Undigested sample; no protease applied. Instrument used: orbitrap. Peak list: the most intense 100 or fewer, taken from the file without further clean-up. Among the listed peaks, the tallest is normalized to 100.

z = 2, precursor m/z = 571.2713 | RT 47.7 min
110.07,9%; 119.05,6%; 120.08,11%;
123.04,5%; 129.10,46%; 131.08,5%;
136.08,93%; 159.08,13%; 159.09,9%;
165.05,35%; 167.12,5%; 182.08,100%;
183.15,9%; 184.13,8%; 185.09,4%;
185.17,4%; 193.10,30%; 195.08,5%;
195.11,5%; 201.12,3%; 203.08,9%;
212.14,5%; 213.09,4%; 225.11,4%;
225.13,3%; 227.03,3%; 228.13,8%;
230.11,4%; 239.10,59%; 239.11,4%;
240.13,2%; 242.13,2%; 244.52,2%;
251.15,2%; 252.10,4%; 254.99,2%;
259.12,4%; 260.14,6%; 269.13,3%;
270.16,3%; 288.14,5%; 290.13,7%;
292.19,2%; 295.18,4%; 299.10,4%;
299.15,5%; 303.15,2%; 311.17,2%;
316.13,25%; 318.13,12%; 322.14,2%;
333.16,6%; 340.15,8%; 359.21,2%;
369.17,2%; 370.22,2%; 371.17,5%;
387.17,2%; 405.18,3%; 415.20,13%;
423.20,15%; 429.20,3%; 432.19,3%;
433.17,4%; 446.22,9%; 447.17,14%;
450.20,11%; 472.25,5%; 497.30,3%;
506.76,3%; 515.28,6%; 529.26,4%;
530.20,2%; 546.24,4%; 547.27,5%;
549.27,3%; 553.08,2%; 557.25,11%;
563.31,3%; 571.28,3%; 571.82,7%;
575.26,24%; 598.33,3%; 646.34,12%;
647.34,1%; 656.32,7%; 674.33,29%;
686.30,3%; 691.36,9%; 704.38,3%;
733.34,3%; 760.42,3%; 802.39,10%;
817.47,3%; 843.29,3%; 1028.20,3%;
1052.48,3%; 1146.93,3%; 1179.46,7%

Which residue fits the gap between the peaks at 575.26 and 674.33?
The spacing comes out at 99.07. That corresponds to valine (V), residue mass 99.07.

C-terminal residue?
Tyrosine, i.e. Y.

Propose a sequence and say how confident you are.
1) KMWEVQTGY (very high)

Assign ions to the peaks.
182.08  y1
239.10  y2
340.15  y3
260.14  b2
446.22  b3
575.26  b4
288.14  b4(2+)
674.33  b5
802.39  b6
322.14  y3-18
450.20  y4-18
549.27  y5-18
242.13  b2-18
429.20  b3-17
557.25  b4-18
656.32  b5-18
547.27  a4
646.34  a5
131.08  internal TG-28
159.08  internal TG
228.13  internal VQ
230.11  internal QT
290.13  internal MW-28
316.13  internal WE
318.13  internal MW
415.20  internal WEV
447.17  internal MWE
546.24  internal MWEV
136.08  immonium Y
159.09  immonium W
647.34  a5 M+1